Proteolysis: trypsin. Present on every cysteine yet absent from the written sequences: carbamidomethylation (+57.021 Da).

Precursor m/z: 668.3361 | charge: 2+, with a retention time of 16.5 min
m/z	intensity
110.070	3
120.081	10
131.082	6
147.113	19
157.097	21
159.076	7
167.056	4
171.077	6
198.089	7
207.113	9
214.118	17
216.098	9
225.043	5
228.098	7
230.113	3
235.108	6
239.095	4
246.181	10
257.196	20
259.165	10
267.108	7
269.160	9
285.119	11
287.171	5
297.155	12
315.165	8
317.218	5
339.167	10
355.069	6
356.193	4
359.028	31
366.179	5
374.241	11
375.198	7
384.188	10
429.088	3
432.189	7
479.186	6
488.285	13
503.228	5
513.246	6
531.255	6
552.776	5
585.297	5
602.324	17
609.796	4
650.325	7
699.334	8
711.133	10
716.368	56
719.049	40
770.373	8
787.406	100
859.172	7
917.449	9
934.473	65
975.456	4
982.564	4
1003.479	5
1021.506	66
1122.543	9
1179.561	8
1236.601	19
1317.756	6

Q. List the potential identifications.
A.
* VGGTSFANNNGAVK	99%

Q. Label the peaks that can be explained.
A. {"120.08": "imm(F)", "131.08": "internal-GT-CO", "147.11": "y1", "157.10": "b2", "159.08": "internal-GT", "198.09": "internal-GGT-H2O", "207.11": "internal-SF-CO", "214.12": "b3", "216.10": "internal-GGT", "235.11": "internal-SF", "246.18": "y2", "287.17": "a4", "297.16": "b4-H2O", "315.17": "b4", "317.22": "y3", "374.24": "y4", "384.19": "b5-H2O", "488.29": "y5", "531.26": "b6-H2O", "552.78": "y11-H2O^2+", "585.30": "y6-NH3", "602.32": "y6", "609.80": "y13-H2O^2+", "716.37": "y7", "770.37": "y8-NH3", "787.41": "y8", "917.45": "y9-NH3", "934.47": "y9", "1021.51": "y10", "1122.54": "y11", "1236.60": "y13"}

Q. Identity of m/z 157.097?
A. m/z 157.097 is labelled b2, which refers to the first 2 residues (VG), charge 1+.

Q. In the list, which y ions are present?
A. y1, y2, y3, y4, y5, y6, y7, y8, y9, y10, y11 and y13.

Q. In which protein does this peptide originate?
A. Uncharacterized protein (SMACR_09275, A0A8S8ZBW6), residues 109 to 122.

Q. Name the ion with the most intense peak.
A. m/z 787.406 represents y8, namely the last 8 residues (ANNNGAVK), charge 1+.